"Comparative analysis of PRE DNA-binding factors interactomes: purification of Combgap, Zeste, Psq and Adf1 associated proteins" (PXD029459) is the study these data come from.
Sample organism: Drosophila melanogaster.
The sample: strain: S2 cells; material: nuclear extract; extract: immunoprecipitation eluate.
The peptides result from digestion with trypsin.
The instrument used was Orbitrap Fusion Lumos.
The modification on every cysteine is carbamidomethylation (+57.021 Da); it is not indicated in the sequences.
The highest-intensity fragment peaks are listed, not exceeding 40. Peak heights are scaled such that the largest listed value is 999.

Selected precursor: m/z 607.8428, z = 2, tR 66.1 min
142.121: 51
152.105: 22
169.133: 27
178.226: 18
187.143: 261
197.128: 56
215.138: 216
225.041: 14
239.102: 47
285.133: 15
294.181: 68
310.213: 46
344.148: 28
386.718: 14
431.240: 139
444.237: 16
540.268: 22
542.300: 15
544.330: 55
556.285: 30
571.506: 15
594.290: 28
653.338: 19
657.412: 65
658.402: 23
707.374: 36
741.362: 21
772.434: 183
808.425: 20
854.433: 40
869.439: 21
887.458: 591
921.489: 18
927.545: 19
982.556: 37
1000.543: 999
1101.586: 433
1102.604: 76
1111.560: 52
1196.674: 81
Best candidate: LTLN(+0.98)DLLHFK, 0.99
PTMs: deamidation on N4
Formula: C57H91N13O16
Theoretical neutral mass: 1213.6707 Da
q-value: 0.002
Source protein: Regulatory protein zeste (z, P09956)
Location: 277-286
Protein's organism: Drosophila melanogaster
Neutral mass: 1213.671 Da
Assignments:
ion	m/z
y8	1000.54
y7	887.46
y9	1101.59
a2	187.14
b2	215.14
y6	772.43
y3	431.24
y2	294.18
y5	657.41
b2-H2O	197.13
y4	544.33
b3-H2O	310.21
b5-H2O	540.27
y7-H2O	869.44
b6-H2O	653.34
b8	921.49
y7^2	444.24
y9-H2O^2	542.30
internal-HF	285.13
y6^2	386.72